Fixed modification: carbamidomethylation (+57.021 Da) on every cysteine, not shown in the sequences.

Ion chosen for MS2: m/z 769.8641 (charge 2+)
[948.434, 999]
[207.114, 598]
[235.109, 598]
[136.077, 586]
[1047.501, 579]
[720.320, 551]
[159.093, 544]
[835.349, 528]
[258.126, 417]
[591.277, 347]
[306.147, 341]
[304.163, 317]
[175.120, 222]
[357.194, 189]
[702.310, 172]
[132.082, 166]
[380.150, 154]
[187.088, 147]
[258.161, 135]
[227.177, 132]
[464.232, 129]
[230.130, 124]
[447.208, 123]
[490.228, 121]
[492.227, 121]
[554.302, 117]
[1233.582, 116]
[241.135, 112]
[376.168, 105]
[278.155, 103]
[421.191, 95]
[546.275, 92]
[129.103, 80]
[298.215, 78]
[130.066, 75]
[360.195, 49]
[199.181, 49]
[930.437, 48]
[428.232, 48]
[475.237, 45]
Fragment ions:
207.11,a(2)
235.11,b(2)
136.08,imm Y
1047.50,y(9)
720.32,y(6)
159.09,imm W
835.35,y(7)
258.13,int(AW)
591.28,y(5)
306.15,b(3)
304.16,y(2)
175.12,y(1)
357.19,int(AWV)
702.31,y(6)-H2O
464.23,a(4)
230.13,int(AW-CO)
490.23,y(4)
492.23,b(4)
1233.58,y(10)
421.19,int(YAW)
930.44,b(8)-H2O
Proposed peptides:
- AYAWVLDETGEER, 99%
Chemical formula: C68H99N17O24; Calculated mass: 1537.7049 Da; Precursor mass error: +5.7 ppm; Share of listed intensity explained: 71%; Backbone bonds with an ion: 9 of 12; Protein's organism: Homo sapiens; Observed mass: 1537.714 Da

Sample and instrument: This one is from Homo sapiens. Acquired with HCD fragmentation.